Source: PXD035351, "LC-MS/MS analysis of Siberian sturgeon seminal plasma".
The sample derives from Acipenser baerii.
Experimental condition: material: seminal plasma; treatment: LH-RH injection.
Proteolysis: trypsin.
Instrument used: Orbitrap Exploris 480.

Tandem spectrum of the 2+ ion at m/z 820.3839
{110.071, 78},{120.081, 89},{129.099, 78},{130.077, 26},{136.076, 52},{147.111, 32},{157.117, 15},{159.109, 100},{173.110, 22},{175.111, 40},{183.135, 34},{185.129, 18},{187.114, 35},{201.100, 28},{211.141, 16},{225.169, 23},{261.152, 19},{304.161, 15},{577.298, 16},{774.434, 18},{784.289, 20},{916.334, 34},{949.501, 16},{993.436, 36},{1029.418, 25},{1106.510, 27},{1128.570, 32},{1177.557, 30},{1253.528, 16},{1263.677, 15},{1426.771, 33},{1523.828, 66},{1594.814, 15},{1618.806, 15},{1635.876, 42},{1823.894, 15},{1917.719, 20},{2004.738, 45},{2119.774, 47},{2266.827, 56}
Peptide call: EAVYALNMEDISER
How sure: 90%
Modified residues: none; Molecular formula: C69H110N18O26S; Calculated mass: 1638.7559 Da; Matched intensity: 12%; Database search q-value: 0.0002; Precursor neutral mass: 1638.753 Da
Peak identities: 136.076 Imm-Y, 304.161 y2, 993.436 y8, 1106.510 y9, 1177.557 y10